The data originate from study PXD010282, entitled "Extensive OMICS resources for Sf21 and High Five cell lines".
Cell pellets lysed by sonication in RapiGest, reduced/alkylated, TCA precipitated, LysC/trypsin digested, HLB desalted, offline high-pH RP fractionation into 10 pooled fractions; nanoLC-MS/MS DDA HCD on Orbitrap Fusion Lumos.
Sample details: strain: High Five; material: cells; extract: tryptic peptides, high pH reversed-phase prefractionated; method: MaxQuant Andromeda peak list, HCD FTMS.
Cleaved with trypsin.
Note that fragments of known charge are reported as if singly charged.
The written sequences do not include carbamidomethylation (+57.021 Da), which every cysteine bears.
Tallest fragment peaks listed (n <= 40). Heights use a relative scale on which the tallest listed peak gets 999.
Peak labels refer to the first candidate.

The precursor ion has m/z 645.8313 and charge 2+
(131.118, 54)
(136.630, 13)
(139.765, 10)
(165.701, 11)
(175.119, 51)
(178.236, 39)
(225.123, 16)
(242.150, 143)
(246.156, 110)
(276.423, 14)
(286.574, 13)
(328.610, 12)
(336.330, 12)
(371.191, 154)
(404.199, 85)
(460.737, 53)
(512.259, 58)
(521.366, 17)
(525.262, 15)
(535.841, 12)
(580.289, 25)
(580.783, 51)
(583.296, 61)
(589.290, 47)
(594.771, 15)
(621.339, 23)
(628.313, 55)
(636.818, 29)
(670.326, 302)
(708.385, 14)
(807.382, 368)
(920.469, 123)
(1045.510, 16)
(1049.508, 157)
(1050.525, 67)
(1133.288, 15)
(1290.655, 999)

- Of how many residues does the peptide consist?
  A total of 11 residues.

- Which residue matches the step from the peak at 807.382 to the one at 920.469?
  Gap 113.087: leucine or isoleucine (L/I), residue mass 113.084.

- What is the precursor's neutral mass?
  Applying (m/z − 1.00728) × 2 yields 1289.648 Da.

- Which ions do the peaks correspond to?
  175.119 = y1, 246.156 = y2, 512.259 = y4, 583.296 = y5, 670.326 = y6, 807.382 = y7, 404.199 = y7++, 920.469 = y8, 460.737 = y8++, 1049.508 = y9, 525.262 = y9++, 589.290 = y10++, 242.150 = b2, 371.191 = b3, 621.339 = b5, 1045.510 = b9, 580.289 = y10-H2O++, 580.783 = y10-NH3++, 225.123 = b2-NH3, 636.818 = parent-H2O++, 1290.655 = parent

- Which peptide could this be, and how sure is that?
  LQELHSAHEAR (99%)

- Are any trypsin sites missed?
  No.

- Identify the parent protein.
  SFRICE_004170 (SFRICE_004170, A0A2H1V7T2, Spodoptera frugiperda), residues 804 to 814; number of other genes with the same peptide: 3.

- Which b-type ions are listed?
  b2, b3, b5 and b9.

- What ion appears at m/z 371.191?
  At m/z 371.191 the ion is b3, which denotes the first 3 residues (LQE), charge 1+.